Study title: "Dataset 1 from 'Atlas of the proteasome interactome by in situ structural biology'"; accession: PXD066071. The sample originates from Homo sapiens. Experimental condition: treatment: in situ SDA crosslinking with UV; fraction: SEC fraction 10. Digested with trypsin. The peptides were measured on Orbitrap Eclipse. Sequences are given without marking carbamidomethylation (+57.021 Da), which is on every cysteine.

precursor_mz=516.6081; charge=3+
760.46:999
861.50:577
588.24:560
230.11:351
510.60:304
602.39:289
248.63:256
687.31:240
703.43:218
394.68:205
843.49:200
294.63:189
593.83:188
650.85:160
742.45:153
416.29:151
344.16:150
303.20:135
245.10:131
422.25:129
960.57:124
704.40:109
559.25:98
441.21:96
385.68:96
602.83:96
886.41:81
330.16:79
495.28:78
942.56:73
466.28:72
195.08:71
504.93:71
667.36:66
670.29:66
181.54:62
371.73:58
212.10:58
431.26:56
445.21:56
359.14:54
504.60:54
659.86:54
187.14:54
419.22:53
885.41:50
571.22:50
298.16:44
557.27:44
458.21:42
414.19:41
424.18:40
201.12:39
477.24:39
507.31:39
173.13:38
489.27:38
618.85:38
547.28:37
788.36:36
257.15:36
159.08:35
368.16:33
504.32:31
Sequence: TQNPM(ox)VTGTSVLGVK
Chance of being right: 0.99
Molecular formula: C65H114N18O23S; Bond coverage: 10 of 14; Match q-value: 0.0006; Species: Homo sapiens; Observed mass: 1546.802 Da; Residues whose order the peaks leave open: T1-Q2, S10-V11, G13-K15
Assignments:
m/z 159.08: internal TG
m/z 173.13: internal VT-CO
m/z 201.12: internal VT
m/z 212.10: b2-H2O
m/z 230.11: b2
m/z 245.10: internal PM(ox)
m/z 303.20: y3
m/z 344.16: b3
m/z 359.14: internal NPM(ox)
m/z 371.73: y8-H2O(2+)
m/z 416.29: y4
m/z 422.25: y9-H2O(2+)
m/z 424.18: b4-NH3
m/z 431.26: y9(2+)
m/z 441.21: b4
m/z 445.21: internal PM(ox)VT
m/z 458.21: internal NPM(ox)V
m/z 495.28: precursor-CH4SO(3+)
m/z 510.60: precursor-H2O(3+)
m/z 571.22: b5-NH3
m/z 588.24: b5
m/z 593.83: y12-H2O(2+)
m/z 602.39: y6
m/z 602.83: y12(2+)
m/z 650.85: y13-H2O(2+)
m/z 659.86: y13(2+)
m/z 670.29: b6-NH3
m/z 687.31: b6
m/z 703.43: y7
m/z 742.45: y8-H2O
m/z 760.46: y8
m/z 788.36: b7
m/z 843.49: y9-H2O
m/z 861.50: y9
m/z 942.56: y10-H2O
m/z 960.57: y10